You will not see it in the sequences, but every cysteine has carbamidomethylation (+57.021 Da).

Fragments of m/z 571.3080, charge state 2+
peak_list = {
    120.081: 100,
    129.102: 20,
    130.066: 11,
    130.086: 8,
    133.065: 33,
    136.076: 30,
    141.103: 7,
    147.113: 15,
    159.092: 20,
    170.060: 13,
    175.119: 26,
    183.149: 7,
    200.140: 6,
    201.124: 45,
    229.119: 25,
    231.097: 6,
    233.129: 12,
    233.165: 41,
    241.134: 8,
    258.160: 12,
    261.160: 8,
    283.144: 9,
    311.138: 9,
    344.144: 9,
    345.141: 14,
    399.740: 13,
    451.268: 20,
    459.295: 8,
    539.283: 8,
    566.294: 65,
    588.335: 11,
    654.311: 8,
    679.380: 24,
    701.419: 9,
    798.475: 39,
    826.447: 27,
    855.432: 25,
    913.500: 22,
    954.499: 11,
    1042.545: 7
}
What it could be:
1. VEDPLEQALK (confidence 99%)
Elemental formula: C50H84N12O18; Source protein: N-alpha-acetyltransferase 15, NatA auxiliary subunit (A0A8R1WJQ2); Position in protein: 651-660; Species: Bombyx mori; Neutral mass: 1140.601 Da; Order not shown by the fragments: Q7-L9
Fragment assignments:
147.113: y(1)
459.295: y(4)
588.335: y(5)
701.419: y(6)
798.475: y(7)
399.740: y(7)++
913.500: y(8)
1042.545: y(9)
229.119: b(2)
344.144: b(3)
129.102: y(1)-H2O
130.086: y(1)-NH3
201.124: a(2)
539.283: int. PLEQA

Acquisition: Sampled organism(s): Bombyx mori. The sample: material: whole animal; time: egg, freshly laid (white); stage: egg. Protein cleavage by trypsin. The peptide ions were fragmented by HCD; the mass spectrometer was Orbitrap Exploris 480.